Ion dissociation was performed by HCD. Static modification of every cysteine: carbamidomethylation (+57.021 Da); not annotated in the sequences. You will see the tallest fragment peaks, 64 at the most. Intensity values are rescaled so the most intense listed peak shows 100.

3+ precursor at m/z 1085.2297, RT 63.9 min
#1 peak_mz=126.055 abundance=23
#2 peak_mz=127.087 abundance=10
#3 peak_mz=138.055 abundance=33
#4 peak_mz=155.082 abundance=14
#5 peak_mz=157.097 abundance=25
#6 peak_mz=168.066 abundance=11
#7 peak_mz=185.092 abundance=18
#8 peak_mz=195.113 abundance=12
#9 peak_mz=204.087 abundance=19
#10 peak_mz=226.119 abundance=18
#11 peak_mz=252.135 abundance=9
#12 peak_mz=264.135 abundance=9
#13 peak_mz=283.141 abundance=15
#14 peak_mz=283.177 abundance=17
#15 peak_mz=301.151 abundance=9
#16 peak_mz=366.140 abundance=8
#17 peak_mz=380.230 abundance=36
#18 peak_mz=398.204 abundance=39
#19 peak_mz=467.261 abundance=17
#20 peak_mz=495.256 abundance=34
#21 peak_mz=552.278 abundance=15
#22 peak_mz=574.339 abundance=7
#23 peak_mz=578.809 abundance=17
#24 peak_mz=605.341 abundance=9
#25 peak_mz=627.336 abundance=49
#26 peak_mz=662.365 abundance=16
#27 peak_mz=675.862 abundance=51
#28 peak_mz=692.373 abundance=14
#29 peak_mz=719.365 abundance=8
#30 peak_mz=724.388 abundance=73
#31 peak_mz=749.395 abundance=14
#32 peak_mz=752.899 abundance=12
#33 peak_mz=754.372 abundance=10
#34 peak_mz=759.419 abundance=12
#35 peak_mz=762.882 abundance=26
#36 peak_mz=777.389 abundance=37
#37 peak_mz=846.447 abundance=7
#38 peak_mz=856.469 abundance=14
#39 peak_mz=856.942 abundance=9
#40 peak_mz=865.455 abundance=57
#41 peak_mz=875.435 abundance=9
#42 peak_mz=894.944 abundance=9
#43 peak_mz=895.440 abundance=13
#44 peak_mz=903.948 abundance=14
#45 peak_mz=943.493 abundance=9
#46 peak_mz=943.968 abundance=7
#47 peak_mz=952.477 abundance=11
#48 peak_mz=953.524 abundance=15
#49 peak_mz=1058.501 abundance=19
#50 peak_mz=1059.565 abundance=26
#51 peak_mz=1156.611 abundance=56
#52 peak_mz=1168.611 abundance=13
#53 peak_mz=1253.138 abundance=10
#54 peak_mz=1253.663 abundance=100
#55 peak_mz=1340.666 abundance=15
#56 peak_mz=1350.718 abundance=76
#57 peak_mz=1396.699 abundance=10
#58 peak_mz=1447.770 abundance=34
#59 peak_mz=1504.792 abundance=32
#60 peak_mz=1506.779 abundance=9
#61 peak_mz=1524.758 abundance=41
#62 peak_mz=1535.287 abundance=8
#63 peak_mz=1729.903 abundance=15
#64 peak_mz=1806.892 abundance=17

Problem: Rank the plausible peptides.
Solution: SPPGKPQGPPPQGGNQPQGPPPPPGKPQGPPPQG (0.99)

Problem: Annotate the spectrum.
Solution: 301.15 (y3+ +PQG), 398.20 (y4+ +P), 495.26 (y5+ +P), 552.28 (y6+ +G), 777.39 (y8+ +PQ), 1059.57 (y11+ +PGK), 1156.61 (y12+ +P), 578.81 (y12++), 1253.66 (y13+ +P), 627.34 (y13++), 1350.72 (y14+ +P), 675.86 (y14++), 1447.77 (y15+ +P), 724.39 (y15++), 1504.79 (y16+ +G), 752.90 (y16++), 1729.90 (y18+ +PQ), 865.46 (y18++), 1253.14 (y26++), 1535.29 (y32++), 185.09 (b2+ +SP), 467.26 (b5+ +PGK), 692.37 (b7+ +PQ), 749.40 (b8+ +G), 846.45 (b9+ +P), 943.49 (b10+ +P), 1168.61 (b12+ +PQ), 1396.70 (b15+ +GGN), 1524.76 (b16+ +Q), 762.88 (b16++), 875.44 (b18++ +PQ), 1806.89 (b19+ +G), 903.95 (b19++), 952.48 (b20++ +P), 283.14 (y3-H2O+), 856.94 (y18-NH3++), 264.14 (b3-H2O+), 754.37 (b16-NH3++), 894.94 (b19-H2O++), 895.44 (b19-NH3++), 943.97 (b20-NH3++), 157.10 (a2+), 127.09 (int. PG-CO), 155.08 (int. PG), 195.11 (int. PP), 226.12 (int. PQ), 252.14 (int. PPG), 283.18 (int. PGK), 380.23 (int. PPGK), 574.34 (int. PPPPGK), 605.34 (int. PPGKPQ)

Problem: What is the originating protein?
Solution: Basic salivary proline-rich protein 2 (PRB2, P02812), residues 52 to 85 (shared; other genes: 1).